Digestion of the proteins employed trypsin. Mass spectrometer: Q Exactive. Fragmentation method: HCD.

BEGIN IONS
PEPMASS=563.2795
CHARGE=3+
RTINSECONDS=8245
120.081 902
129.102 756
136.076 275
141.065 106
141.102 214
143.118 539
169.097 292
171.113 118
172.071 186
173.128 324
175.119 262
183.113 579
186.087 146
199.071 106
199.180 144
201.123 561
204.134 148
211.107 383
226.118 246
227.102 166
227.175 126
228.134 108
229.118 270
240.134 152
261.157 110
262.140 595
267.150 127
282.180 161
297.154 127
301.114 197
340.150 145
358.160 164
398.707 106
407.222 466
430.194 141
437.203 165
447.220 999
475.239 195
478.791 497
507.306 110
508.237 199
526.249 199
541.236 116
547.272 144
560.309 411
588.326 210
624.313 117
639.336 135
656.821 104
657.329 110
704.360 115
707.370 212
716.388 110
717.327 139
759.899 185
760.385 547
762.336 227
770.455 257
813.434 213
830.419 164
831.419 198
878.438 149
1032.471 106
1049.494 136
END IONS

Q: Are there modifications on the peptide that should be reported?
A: Nope.

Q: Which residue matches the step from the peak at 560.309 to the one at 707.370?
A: The peaks are 147.061 apart, matching phenylalanine (F) with residue mass 147.068.

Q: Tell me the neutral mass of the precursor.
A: Using (m/z − 1.00728) × 3, the mass is 1686.817 Da.

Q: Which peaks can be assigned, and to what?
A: 120.08 imm. F | 201.12 a2 | 211.11 b2-H2O | 229.12 b2 | 262.14 y2 | 282.18 internal-PAL | 340.15 b3-H2O | 358.16 b3 | 430.19 y4-NH3 | 437.20 b4-H2O | 447.22 y4 | 508.24 b5-H2O | 526.25 b5 | 560.31 y5 | 639.34 b6 | 657.33 y13-NH3^2 | 707.37 y6 | 878.44 y8 | 1032.47 y10-NH3 | 1049.49 y10

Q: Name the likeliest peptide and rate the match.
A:
- EVEPALGNGNFLGQKD (0.99)

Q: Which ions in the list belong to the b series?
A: b2, b3, b5 and b6.